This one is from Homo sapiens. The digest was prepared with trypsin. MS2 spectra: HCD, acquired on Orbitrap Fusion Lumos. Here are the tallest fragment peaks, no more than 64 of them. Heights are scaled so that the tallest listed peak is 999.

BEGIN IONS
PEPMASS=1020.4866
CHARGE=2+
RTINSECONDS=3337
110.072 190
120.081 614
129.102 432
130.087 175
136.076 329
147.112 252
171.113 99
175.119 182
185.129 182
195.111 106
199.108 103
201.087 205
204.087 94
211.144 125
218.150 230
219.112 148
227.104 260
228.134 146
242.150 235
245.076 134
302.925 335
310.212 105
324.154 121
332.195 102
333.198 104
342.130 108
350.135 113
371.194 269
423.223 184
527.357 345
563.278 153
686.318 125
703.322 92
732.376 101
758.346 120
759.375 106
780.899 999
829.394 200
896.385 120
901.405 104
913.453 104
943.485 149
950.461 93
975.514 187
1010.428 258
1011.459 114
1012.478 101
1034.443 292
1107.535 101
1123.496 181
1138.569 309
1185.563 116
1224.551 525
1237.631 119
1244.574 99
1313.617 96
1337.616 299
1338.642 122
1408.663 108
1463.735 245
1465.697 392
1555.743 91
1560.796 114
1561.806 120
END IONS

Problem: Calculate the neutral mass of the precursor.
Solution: Multiplying (m/z − 1.00728) by 2 gives a neutral mass of 2038.959 Da.

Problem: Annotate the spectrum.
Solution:
  175.119 y1+ +R
  563.278 y5+
  896.385 y8+ +SMD
  1010.428 y9+ +N
  1123.496 y10+ +L
  1224.551 y11+ +T
  1337.616 y12+ +I
  1408.663 y13+ +A
  1465.697 y14+ +G
  201.087 b2+ +AE
  686.318 b7-NH3+
  242.150 int GAI
  120.081 immonium F

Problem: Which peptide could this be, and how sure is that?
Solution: AELNFGAITLNSMDATSER, 99%